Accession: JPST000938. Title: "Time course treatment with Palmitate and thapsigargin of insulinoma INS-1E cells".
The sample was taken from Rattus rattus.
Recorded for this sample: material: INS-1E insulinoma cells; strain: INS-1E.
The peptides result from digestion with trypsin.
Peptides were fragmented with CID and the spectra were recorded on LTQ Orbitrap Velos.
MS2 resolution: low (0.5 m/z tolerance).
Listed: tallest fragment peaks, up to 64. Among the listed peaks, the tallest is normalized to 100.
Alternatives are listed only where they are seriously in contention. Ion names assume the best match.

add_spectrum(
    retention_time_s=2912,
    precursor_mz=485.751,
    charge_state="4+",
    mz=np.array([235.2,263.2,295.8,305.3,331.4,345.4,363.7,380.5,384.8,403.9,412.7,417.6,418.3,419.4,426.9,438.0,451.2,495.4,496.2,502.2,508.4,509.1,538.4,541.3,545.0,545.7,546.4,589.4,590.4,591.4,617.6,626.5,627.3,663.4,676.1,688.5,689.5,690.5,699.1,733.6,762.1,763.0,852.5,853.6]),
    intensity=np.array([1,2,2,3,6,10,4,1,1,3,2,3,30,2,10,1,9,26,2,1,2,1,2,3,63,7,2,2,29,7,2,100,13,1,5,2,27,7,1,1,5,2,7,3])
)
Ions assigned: 541.3 y5; 495.4 y9(2+); 545.0 y10(2+) +V; 626.5 y11(2+) +Y; 676.1 y12(2+) +V; 451.2 y12(3+); 762.1 y14(2+) +GD; 418.3 b1 +[iTRAQ8plex]-L; 590.4 b3 +GD; 689.5 b4 +V; 852.5 b5 +Y; 426.9 b5(2+); 419.4 b1 M+1; 690.5 b4 M+1; 853.6 b5 M+1
Peptide candidates: {"[iTRAQ8plex]-LGDVYVN[Deamidated]DAFGTAHR": "95%"}
Elemental formula: C79[13C]7H130N23[15N]O27; Bond coverage: 6 of 14; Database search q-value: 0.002; Neutral mass: 1938.975 Da